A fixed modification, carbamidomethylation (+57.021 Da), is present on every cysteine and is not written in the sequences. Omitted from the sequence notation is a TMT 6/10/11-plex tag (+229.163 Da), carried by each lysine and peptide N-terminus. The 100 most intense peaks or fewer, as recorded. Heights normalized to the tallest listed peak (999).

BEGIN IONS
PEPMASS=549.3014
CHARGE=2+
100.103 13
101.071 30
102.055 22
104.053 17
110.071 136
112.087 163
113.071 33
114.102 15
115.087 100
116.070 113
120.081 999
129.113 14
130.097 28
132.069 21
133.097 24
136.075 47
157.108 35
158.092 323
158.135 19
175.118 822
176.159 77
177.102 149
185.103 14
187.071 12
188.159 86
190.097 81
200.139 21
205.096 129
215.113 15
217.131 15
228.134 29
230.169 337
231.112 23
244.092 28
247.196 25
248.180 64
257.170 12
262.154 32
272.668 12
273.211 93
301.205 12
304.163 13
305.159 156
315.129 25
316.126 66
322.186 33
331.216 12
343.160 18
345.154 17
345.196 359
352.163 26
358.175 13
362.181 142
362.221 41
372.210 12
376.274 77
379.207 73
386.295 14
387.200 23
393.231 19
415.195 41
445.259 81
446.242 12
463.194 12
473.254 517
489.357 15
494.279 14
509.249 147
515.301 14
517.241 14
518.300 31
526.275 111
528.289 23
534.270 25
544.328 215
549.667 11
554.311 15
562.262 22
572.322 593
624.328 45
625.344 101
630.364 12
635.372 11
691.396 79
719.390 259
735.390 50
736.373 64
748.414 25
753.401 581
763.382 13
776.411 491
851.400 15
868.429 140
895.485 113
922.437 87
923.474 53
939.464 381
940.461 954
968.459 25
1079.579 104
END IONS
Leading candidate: DQVFGFR (0.99)
Modified residues: only the fixed ones; Monoisotopic mass: 1096.5868 Da; Mass error: +1.3 ppm; Matched intensity: 67%; Backbone bonds with an ion: 6 of 6; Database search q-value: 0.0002; Protein: FAD dependent oxidoreductase domain-containing protein (NEMVEDRAFT_v1g165808, A7S323); Protein's organism: Nematostella vectensis; Measured neutral mass: 1096.588 Da; Residues whose order the peaks leave open: none
Matched peaks: {"120.081": "imm. F", "175.118": "y1", "572.322": "b3", "753.401": "y6", "473.254": "b2", "776.411": "b5", "345.196": "b1", "230.169": "intact tag", "158.092": "y1-17", "719.390": "b4", "544.328": "a3", "112.087": "imm. R-17", "305.159": "y2-17", "177.102": "FG-28 internal", "509.249": "y4-17", "362.181": "y3-17", "205.096": "FG internal", "895.485": "a6", "526.275": "y4", "625.344": "y5", "445.259": "a2", "691.396": "a4", "379.207": "y3", "736.373": "y6-17", "923.474": "b6", "157.108": "y1-18", "322.186": "y2", "101.071": "imm. Q", "228.134": "QV internal", "352.163": "FGF internal", "748.414": "a5", "200.139": "QV-28 internal", "554.311": "b3-18", "129.113": "imm. R", "304.163": "VFG internal"}

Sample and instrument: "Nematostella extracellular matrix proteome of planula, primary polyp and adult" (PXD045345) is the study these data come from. Taxonomy: Nematostella vectensis. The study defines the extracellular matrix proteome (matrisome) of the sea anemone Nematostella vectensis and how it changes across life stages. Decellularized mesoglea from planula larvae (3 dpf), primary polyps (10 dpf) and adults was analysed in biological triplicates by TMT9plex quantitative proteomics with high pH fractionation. Sample conditions: material: decellularized mesoglea (extracellular matrix). Protein cleavage by trypsin. Spectrometer: Q Exactive.